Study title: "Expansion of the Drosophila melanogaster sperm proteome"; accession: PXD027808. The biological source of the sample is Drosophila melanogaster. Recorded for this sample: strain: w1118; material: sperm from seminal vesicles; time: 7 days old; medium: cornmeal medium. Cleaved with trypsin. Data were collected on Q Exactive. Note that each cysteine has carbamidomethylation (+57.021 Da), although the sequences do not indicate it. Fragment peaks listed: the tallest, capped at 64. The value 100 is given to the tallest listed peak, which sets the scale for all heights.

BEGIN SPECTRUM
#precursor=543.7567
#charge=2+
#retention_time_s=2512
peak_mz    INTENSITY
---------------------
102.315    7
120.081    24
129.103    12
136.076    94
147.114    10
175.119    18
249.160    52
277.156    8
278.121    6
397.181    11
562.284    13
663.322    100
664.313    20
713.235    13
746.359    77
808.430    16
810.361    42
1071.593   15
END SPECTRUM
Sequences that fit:
  LYM[Oxidation]TCNLR | 99%
Molecular formula: C45H75N13O14S2
Calculated mass: 1085.4998 Da
Mass error: -0.9 ppm
Intensity explained: 75%
Backbone bonds with an ion: 4 of 7
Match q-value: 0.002
Peak identities: {"663.322": "y5", "136.076": "Imm-Y", "746.359": "y6-CH4SO", "249.160": "a2", "810.361": "y6", "175.119": "y1", "562.284": "y4", "277.156": "b2"}